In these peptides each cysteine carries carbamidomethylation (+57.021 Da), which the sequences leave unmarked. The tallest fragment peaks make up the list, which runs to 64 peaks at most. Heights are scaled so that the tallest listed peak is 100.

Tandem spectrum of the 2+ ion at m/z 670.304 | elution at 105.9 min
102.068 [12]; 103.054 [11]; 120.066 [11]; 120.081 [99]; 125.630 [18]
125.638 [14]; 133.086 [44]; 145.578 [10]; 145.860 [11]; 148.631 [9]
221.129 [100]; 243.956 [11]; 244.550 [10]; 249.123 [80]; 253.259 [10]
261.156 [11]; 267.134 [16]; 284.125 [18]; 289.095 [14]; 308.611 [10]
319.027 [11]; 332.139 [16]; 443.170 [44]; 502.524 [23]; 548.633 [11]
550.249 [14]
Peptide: TFVPGCQPGEFT (confidence 70%)
Neutral mass: 1338.593 Da
Peaks accounted for:
102.068 [12] ?; 103.054 [11] ?; 120.066 [11] y1; 120.081 [99] immonium F; 125.630 [18] ?
125.638 [14] ?; 133.086 [44] ?; 145.578 [10] ?; 145.860 [11] ?; 148.631 [9] ?
221.129 [100] a2; 243.956 [11] ?; 244.550 [10] ?; 249.123 [80] b2; 253.259 [10] ?
261.156 [11] ?; 267.134 [16] y2; 284.125 [18] internal-PGE; 289.095 [14] internal-CQ; 308.611 [10] ?
319.027 [11] ?; 332.139 [16] ?; 443.170 [44] internal-PGCQ; 502.524 [23] ?; 548.633 [11] ?
550.249 [14] y5

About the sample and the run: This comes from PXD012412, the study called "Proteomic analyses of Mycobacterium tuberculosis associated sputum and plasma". The study covers Mycobacterium tuberculosis and Homo sapiens. Sample details: extract: FASP tryptic digest. Protease used: trypsin. Recorded with HCD fragmentation (instrument: Q Exactive).